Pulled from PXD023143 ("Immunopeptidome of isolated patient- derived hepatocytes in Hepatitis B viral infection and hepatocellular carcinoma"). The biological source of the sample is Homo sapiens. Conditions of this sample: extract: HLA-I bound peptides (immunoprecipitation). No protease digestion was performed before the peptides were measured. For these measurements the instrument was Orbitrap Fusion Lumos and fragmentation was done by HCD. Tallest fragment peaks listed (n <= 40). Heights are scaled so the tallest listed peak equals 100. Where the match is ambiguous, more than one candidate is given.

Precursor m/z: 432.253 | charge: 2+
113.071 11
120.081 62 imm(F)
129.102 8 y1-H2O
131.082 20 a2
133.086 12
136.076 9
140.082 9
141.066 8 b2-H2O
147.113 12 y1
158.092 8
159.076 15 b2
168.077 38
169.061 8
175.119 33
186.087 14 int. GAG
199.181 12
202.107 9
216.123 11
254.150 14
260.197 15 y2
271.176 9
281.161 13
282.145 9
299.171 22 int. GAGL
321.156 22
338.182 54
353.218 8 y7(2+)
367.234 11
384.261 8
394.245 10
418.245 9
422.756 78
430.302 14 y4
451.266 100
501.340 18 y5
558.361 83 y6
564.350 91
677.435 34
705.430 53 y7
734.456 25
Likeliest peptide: GTFGAGLLK
Confidence in the match: 0.99
Modified residues: none
Molecular formula: C40H66N10O11
Matched intensity: 35%
Bonds covered: 6 of 8
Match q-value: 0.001
Taxon: Homo sapiens